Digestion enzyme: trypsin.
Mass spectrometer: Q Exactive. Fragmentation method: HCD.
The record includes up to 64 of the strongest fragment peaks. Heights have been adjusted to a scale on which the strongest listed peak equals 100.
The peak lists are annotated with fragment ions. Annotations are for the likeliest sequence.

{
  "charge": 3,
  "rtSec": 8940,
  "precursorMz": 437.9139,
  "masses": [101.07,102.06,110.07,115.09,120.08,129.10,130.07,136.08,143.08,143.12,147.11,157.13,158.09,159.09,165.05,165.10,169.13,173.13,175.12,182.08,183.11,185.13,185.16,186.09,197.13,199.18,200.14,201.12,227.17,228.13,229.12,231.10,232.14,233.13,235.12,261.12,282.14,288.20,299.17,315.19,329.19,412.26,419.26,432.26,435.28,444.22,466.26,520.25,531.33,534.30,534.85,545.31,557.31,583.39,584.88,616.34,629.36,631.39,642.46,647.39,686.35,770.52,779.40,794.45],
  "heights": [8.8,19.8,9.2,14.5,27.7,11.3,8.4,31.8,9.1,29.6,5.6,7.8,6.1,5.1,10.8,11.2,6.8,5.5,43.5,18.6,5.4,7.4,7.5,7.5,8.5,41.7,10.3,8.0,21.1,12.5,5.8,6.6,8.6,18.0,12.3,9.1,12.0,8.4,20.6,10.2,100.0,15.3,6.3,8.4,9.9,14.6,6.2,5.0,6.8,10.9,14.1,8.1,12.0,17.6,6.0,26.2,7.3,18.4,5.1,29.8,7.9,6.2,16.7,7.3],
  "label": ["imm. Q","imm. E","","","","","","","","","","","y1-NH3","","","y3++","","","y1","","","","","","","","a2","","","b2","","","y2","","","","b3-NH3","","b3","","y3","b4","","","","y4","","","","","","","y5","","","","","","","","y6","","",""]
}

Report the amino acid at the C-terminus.
Arginine, R.

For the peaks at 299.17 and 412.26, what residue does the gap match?
The interval measures 113.09 and matches leucine or isoleucine (L/I), residue mass 113.08.

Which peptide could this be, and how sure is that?
1) VQALITELDPGR	almost certain

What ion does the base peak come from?
The peak at m/z 329.19 comes from y3, that is, the last 3 residues (PGR), charge 1+.

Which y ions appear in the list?
y1, y2, y3, y4, y5 and y6.

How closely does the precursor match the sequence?
Taking 437.9137 as the calculated m/z, the error equals +0.3 ppm.